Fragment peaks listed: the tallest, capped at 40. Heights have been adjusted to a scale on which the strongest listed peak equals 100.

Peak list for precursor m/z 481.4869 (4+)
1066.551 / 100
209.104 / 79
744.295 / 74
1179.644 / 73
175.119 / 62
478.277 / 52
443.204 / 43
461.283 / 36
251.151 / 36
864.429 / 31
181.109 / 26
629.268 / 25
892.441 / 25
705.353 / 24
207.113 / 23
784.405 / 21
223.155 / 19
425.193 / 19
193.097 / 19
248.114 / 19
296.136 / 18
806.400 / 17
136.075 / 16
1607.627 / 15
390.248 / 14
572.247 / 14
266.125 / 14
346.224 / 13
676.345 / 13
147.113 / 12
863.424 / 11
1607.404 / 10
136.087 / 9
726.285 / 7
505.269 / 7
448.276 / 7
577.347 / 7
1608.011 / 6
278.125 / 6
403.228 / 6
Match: HASFEGDLGAHQNRVER
ID confidence: 99%
Molecular formula: C80H123N29O27
Calculated monoisotopic mass: 1921.9143 Da
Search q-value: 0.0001
Protein match: Putative alpha-actinin (A0A3Q0KE94)
Organism: Schistosoma mansoni
Neutral mass: 1921.918 Da
Labelled peaks:
mz,ion
175.119,y1
403.228,y3
505.269,y8^2+
1066.551,y9
1179.644,y10
676.345,y12^2+
209.104,b2
296.136,b3
443.204,b4
572.247,b5
629.268,b6
744.295,b7
784.405,y6-NH3
278.125,b3-H2O
425.193,b4-H2O
726.285,b7-H2O
181.109,a2
266.125,int(HQ)
Probable second peptide in the scan: HLLNVGTDEASKR, 3+, precursor 480.59. Ions: b2 251.151, y3 390.248, y4 461.283, b4 478.277, b5 577.347, y6 705.353, y7 806.400, y8 863.424

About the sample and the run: Species of origin: Schistosoma mansoni. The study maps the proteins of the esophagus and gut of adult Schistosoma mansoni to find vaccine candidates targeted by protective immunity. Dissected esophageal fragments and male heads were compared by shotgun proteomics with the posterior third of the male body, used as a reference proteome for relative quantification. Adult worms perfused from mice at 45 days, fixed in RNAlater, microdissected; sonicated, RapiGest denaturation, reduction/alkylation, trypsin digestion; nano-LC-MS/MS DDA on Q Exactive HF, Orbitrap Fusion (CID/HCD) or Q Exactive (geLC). Conditions of this sample: material: esophageal fragment; time: adult, 45 days after mouse infection. Proteins were proteolysed with trypsin.